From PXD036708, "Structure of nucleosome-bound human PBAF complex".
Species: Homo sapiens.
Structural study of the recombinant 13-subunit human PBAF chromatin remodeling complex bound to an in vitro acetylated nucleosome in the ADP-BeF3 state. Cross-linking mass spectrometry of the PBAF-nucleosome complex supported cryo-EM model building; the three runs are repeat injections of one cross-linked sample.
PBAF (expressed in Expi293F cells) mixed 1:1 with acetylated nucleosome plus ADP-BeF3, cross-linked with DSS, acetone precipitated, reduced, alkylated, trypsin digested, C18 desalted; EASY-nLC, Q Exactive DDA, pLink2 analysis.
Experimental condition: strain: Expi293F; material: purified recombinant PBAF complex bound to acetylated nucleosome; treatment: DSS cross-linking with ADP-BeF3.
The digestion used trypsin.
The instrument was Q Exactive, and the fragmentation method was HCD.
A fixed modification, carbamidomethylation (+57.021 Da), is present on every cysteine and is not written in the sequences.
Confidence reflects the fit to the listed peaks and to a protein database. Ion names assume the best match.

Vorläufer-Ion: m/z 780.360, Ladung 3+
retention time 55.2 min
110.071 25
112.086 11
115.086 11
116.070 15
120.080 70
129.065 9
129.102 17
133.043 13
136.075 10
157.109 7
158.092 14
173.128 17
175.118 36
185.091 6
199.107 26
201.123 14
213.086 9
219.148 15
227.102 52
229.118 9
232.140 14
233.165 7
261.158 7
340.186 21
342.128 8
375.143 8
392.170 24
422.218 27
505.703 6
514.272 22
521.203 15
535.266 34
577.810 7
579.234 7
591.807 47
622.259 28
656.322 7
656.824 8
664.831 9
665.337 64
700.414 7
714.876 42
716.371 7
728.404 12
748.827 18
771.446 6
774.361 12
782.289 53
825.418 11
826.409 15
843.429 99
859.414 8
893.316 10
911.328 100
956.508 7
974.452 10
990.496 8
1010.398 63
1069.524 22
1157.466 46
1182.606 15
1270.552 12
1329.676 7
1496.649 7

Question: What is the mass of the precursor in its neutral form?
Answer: Computed: 2338.058 Da. Method: (m/z − 1.00728) × 3.

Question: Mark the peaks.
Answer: [(175.118, "y1"), (232.140, "y2"), (392.170, "y3"), (622.259, "y5"), (782.289, "y6"), (911.328, "y7"), (1010.398, "y8"), (505.703, "y8(2+)"), (1157.466, "y9"), (579.234, "y9(2+)"), (1270.552, "y10"), (1496.649, "y12"), (748.827, "y12(2+)"), (514.272, "b4"), (728.404, "b6"), (843.429, "b7"), (422.218, "b7(2+)"), (1069.524, "b9"), (535.266, "b9(2+)"), (1182.606, "b10"), (591.807, "b10(2+)"), (1329.676, "b11"), (665.337, "b11(2+)"), (714.876, "b12(2+)"), (859.414, "b14(2+)"), (974.452, "b16(2+)"), (157.109, "y1-18"), (158.092, "y1-17"), (375.143, "y3-17"), (893.316, "y7-18"), (825.418, "b7-18"), (826.409, "b7-17"), (656.824, "b11-17(2+)"), (774.361, "parent-18(3+)"), (185.091, "int DP-28"), (199.107, "int PE-28"), (201.123, "int LD-28"), (213.086, "int DP"), (227.102, "int PE"), (229.118, "int LD"), (233.165, "int LF-28"), (261.158, "int LF"), (340.186, "int PEL"), (342.128, "int DPE"), (112.086, "imm. R-17"), (120.080, "imm. F"), (133.043, "imm. C(cam)")]

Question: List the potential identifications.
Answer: {"RKNDTLDPELFVECTECGR": 0.99}

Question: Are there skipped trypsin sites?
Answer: Count: 2. Location: after R1 and K2.

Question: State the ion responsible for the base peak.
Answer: At m/z 911.328: y7, corresponding to the last 7 residues (ECTECGR), charge 1+.

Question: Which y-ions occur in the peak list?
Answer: y1, y2, y3, y5, y6, y7, y8, y9, y10 and y12.

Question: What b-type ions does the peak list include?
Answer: b4, b6, b7, b9, b10, b11, b12, b14 and b16.